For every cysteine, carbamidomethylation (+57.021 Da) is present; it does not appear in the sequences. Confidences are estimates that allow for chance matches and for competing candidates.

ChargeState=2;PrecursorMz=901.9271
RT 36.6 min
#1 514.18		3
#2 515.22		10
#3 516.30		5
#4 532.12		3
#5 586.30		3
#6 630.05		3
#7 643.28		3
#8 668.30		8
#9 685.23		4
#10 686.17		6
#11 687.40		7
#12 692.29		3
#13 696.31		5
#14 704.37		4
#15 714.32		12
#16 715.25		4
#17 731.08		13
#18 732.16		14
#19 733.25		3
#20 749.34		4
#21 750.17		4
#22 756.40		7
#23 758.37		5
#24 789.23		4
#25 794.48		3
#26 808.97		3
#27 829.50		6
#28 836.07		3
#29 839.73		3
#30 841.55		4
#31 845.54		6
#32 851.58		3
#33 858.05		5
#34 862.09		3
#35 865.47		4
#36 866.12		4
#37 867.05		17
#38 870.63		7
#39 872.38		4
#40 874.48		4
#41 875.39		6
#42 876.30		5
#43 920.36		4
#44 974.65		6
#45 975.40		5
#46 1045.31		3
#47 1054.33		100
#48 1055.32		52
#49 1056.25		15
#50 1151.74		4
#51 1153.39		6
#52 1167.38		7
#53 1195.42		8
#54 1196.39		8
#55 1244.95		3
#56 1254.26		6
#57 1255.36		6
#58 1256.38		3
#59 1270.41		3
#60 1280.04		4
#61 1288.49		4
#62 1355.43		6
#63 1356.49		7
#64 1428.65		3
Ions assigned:
ion	m/z
y5	515.22
y5 M+1	516.30
b5-NH3	532.12
y6	586.30
y7	687.40
y16 2+	714.32
b7-H2O	731.08
b7-NH3	732.16
b7-NH3 M+1	733.25
b7	749.34
y8	758.37
b11	1045.31
y12	1054.33
y12 M+1	1055.32
y13	1167.38
b14-H2O	1270.41
b14	1288.49
Putative peptide: M(+15.99)DNATSLPAGAATAPAAEK [0.99]
PTMs: oxidation on M1 | Molecular formula: C74H123N21O29S | Monoisotopic mass: 1801.8516 Da | Bonds covered: 7 of 18 | Source protein: Alpha-ketoglutarate permease (kgtP, Q88N16) | Residues: 1-19 | Organism: Pseudomonas putida

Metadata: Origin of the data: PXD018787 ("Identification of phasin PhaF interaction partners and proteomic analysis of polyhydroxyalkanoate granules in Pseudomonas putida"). Sample species: Pseudomonas putida KT2440. Recorded for this sample: strain: KT2440; material: PHA granules; medium: M63 nitrogen-limited minimal medium with 15 mM sodium octanoate; time: 24 hours; extract: glycerol gradient granule isolation. Protein digestion was performed with trypsin. The spectra come from LTQ Orbitrap Velos, and fragmentation was by CID. Fragment m/z values are accurate only to about 0.5.